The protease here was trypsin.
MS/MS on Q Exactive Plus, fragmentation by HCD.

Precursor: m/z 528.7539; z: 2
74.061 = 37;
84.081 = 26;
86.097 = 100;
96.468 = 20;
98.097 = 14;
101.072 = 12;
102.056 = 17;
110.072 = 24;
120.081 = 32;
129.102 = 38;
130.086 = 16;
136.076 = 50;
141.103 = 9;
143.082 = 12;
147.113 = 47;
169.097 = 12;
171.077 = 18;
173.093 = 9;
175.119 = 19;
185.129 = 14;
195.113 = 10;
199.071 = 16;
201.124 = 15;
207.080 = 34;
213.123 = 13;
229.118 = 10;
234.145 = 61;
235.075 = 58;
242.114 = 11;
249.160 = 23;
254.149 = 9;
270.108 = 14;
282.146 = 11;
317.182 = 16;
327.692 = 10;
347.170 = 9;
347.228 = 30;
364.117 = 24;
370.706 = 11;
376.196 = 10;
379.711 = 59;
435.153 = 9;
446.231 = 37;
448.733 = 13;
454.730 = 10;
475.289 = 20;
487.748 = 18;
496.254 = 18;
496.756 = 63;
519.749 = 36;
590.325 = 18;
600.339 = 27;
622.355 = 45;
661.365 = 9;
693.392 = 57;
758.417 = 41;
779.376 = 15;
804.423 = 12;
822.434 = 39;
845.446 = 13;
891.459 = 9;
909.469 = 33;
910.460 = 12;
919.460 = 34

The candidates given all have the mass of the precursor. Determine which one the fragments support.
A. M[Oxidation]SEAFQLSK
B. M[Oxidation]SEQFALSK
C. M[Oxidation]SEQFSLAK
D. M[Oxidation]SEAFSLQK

A
How many b and y ions match? 11 for A, 8 for B, 6 for C and 9 for D.

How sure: confident, 99%
Ion assignments:
147.113: y1 +K
234.145: y2 +S
347.228: y3 +L
475.289: y4 +Q
622.355: y5 +F
693.392: y6 +A
822.434: y7 +E
909.469: y8 +S
235.075: b2 +M[Oxidation]S
364.117: b3 +E
435.153: b4 +A
129.102: y1-H2O
130.086: y1-NH3
804.423: y7-H2O
891.459: y8-H2O
446.231: y8-H2O²⁺
171.077: b2-CH4SO
207.080: a2
496.756: precursor-CH4SO²⁺
519.749: precursor-H2O²⁺
201.124: int LS
347.170: int AFQ
84.081: K-NH3 immonium
86.097: L/I immonium
101.072: Q immonium
102.056: E immonium
120.081: F immonium